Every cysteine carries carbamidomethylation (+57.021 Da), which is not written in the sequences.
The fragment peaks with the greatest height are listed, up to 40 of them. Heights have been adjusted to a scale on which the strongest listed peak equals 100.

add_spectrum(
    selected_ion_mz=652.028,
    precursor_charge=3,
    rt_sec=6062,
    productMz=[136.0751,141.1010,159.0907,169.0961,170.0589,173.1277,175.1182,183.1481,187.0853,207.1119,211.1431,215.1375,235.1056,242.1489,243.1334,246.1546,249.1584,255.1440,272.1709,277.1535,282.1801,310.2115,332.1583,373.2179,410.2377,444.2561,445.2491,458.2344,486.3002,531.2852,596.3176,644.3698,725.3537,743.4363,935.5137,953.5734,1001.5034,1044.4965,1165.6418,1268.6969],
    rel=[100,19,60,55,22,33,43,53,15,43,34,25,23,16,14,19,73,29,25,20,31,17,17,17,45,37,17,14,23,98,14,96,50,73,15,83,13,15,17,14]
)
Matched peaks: 175.1182 (y1) | 272.1709 (y2) | 373.2179 (y3) | 444.2561 (y4) | 531.2852 (y5) | 644.3698 (y6) | 743.4363 (y7) | 953.5734 (y9) | 1268.6969 (y11) | 277.1535 (b2) | 1001.5034 (b8) | 255.1440 (y2-NH3) | 249.1584 (a2) | 141.1010 (PA-CO internal) | 169.0961 (PA internal) | 183.1481 (LP-CO internal) | 211.1431 (LP internal) | 242.1489 (LQ internal) | 282.1801 (LPA internal) | 310.2115 (PIV internal) | 410.2377 (PALQ internal) | 596.3176 (PALQW internal) | 725.3537 (PALQWE internal) | 136.0751 (Y immonium) | 159.0907 (W immonium)
Rank 1: YLPALQWEPIVLSATPR
How sure: 99%
Other contenders: none
PTMs: none; Calculated monoisotopic mass: 1953.0724 Da; Intensity explained: 78%; Bonds covered: 10 of 16; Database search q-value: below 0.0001; Protein: Uncharacterized protein (NITMOv2_3383, A0A0K2GFN5); Protein's organism: Nitrospira moscoviensis

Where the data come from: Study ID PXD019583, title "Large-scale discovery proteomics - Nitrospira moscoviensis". The sample was taken from Nitrospira moscoviensis. The sample: run type: fraction series; strain: M-1; genome: NZ_CP011801.1; material: cells; medium: NOB mineral salts medium with nitrite; setting: membrane bioreactor, steady state; extract: soluble protein fraction, high pH reversed-phase fractionated; fraction: high pH fraction 8. For digestion, trypsin was used. Instrument = Q Exactive.